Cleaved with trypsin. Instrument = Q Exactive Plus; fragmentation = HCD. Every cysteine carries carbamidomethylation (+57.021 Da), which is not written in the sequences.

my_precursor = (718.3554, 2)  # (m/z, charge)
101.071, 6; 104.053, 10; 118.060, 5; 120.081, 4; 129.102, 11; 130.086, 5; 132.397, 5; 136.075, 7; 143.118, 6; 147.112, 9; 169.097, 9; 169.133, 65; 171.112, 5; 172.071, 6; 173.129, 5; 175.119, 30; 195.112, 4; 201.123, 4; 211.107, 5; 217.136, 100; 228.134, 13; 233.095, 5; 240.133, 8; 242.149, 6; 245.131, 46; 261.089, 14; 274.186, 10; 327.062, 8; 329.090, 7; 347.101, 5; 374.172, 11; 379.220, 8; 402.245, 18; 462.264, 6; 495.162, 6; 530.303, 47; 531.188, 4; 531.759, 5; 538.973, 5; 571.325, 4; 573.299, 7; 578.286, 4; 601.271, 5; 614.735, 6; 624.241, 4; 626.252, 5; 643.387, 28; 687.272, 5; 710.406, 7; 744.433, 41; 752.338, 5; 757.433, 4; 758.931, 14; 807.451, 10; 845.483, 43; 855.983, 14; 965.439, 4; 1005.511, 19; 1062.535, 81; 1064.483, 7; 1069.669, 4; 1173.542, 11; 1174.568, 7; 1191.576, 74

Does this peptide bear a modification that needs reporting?
No modification to report.

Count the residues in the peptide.
Number of residues: 12.

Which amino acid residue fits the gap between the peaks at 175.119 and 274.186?
Between the peaks lies a gap of 99.067, matching valine (V), for which the residue mass is 99.068.

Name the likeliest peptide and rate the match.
{"LMEGCTTIQQVR": "confident"}

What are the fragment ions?
ion	m/z
a2	217.136
y9	1062.535
y10	1191.576
y4	530.303
b2	245.131
y7	845.483
y6	744.433
y1	175.119
y5	643.387
y8	1005.511
y3	402.245
ME internal	261.089
QV internal	228.134
b3	374.172
y2	274.186
immonium M	104.053
EGC-H2O internal	329.090
IQ internal	242.149
immonium Q	101.071
ME-CO internal	233.095
EGC internal	347.101

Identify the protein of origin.
peptidylprolyl isomerase (AXG93_1468s1000, A0A176W5K0), residues 379 to 390; it is shared, with other genes numbering 1.

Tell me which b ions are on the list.
b2 and b3.